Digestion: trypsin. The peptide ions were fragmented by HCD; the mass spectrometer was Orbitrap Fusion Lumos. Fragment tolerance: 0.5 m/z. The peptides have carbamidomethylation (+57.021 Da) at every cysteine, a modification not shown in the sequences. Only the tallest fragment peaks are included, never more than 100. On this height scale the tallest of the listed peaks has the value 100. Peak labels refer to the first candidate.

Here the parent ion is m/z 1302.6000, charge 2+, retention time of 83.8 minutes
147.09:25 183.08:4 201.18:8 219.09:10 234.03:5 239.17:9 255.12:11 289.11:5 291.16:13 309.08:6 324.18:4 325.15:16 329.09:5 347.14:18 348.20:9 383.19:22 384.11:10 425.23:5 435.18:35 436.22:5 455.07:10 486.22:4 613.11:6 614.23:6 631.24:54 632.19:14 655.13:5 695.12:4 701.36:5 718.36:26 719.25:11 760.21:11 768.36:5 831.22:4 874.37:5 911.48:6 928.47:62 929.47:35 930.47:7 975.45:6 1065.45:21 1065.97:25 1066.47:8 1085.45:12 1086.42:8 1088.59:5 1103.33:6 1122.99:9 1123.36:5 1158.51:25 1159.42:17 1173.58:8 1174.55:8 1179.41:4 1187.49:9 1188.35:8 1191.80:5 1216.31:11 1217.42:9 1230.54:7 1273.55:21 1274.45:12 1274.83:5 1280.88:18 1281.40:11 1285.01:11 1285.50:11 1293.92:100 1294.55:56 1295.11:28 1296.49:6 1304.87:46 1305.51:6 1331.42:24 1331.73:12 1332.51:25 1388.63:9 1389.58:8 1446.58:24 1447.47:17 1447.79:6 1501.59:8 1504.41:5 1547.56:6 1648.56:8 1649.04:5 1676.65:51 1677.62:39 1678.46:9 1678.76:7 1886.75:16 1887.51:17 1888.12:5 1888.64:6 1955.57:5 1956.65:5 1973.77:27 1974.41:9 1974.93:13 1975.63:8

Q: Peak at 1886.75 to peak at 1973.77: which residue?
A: The two peaks differ by 87.02; this matches serine (S), residue mass 87.03.

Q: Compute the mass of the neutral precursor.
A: It is 2603.185 Da, since (m/z − 1.00728) × 2 gives that value.

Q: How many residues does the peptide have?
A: The peptide is 23 residues long.

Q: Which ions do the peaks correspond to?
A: 147.09 -> y1 +K | 234.03 -> y2 +S | 348.20 -> y3 +N | 435.18 -> y4 +S | 718.36 -> y7 +SPV | 928.47 -> y9 +PL | 1158.51 -> y11 +TE | 1273.55 -> y12 +D | 1388.63 -> y13 +D | 1501.59 -> y14 +I | 1065.97 -> y19++ | 1122.99 -> y20++ +D | 1187.49 -> y21++ +E | 760.21 -> b6 | 874.37 -> b7 +N | 975.45 -> b8 +T | 1103.33 -> b9 +Q | 1331.42 -> b11 +ID | 1446.58 -> b12 +D | 1547.56 -> b13 +T | 1676.65 -> b14 +E | 1886.75 -> b16 +PL | 1973.77 -> b17 +S | 701.36 -> y7-NH3 | 911.48 -> y9-NH3 | 1085.45 -> b9-H2O | 1648.56 -> a14 | 631.24 -> b5 or y6 | 1293.92 -> precursor-H2O++ | 1294.55 -> precursor-NH3++ | 436.22 -> y4 13C | 719.25 -> y7 13C | 929.47 -> y9 13C | 1159.42 -> y11 13C | 1274.45 -> y12 13C | 1389.58 -> y13 13C | 1447.47 -> b12 13C | 1677.62 -> b14 13C

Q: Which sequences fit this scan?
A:
1. TEEDRENTQIDDTEPLSPVSNSK (99%)

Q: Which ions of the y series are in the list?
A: y1, y2, y3, y4, y7, y9, y11, y12, y13, y14, y19, y20 and y21.

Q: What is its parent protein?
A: TP53-binding protein 1 (Tp53bp1, P70399), residues 536 to 558 (not unique: other genes encoding it, 1).